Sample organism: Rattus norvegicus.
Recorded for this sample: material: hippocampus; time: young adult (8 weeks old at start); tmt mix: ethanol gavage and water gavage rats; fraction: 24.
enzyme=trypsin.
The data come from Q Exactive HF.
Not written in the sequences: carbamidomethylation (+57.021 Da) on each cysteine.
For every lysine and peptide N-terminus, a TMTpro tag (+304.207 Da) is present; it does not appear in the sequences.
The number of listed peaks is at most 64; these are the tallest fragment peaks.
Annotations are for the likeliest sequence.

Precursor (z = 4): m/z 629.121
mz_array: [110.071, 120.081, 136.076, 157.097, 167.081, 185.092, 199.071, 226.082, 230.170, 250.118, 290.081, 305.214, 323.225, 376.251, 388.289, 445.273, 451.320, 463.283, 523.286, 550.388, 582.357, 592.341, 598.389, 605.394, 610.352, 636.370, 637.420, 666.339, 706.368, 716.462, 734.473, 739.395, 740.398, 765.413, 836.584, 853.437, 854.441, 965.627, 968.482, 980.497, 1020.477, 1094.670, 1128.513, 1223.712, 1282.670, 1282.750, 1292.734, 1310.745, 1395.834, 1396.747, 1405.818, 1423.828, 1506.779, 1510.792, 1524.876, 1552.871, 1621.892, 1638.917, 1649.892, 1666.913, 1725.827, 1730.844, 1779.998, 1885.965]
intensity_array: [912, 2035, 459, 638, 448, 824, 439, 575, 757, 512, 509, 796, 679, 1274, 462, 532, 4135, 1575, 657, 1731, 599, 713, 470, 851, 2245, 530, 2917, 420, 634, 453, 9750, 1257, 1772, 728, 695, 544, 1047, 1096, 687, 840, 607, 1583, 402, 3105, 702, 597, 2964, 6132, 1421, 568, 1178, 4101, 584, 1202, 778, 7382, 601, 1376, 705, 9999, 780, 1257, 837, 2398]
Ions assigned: 451.320: y1; 550.388: y2; 637.420: y3; 734.473: y4; 836.584: b2; 965.627: b3; 1094.670: b4; 1223.712: b5; 1310.745: b6; 1423.828: b7; 1552.871: b8; 1666.913: b9; 1779.998: b10; 716.462: y4-18; 1292.734: b6-18; 1405.818: b7-18; 1649.892: b9-17; 1282.750: a6; 1395.834: a7; 1524.876: a8; 1638.917: a9; 157.097: int. PS-28; 167.081: int. PS-18; 185.092: int. PS; 305.214: tag ion
Assignment: VKEEESLENIPSVK
Reliability: very strong
Formula: C93[13C]21H192N20[15N]6O35
Intensity explained: 66%
Observed mass: 2512.455 Da
Order not fixed by the main ion series: V1-K2